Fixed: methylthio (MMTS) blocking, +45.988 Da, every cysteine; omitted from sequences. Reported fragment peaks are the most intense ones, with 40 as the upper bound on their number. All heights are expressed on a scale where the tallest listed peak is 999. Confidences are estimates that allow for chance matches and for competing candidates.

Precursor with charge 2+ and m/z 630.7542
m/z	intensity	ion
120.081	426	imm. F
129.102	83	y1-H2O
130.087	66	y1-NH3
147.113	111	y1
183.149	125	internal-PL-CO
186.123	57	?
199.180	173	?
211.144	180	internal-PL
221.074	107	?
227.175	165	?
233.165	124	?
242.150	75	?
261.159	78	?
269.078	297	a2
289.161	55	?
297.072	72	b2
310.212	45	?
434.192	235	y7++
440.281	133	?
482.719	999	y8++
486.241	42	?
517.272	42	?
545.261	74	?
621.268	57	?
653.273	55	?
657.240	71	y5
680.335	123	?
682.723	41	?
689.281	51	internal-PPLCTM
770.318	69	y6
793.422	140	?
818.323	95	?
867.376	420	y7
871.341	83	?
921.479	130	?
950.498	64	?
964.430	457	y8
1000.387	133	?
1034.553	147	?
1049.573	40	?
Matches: {"FCPPLCTMEK": "very high, 99%"}
Calculated monoisotopic mass: 1259.4881 Da
Cleavages seen: 5 of 9
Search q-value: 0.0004

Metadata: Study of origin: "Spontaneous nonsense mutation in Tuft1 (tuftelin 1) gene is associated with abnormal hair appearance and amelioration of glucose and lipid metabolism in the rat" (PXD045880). The biological material was derived from Rattus norvegicus. Sample conditions: strain: BXH6 recombinant inbred; material: liver; genotype: wild type. Protease: trypsin. MS2 spectra: HCD, acquired on Orbitrap Exploris 480.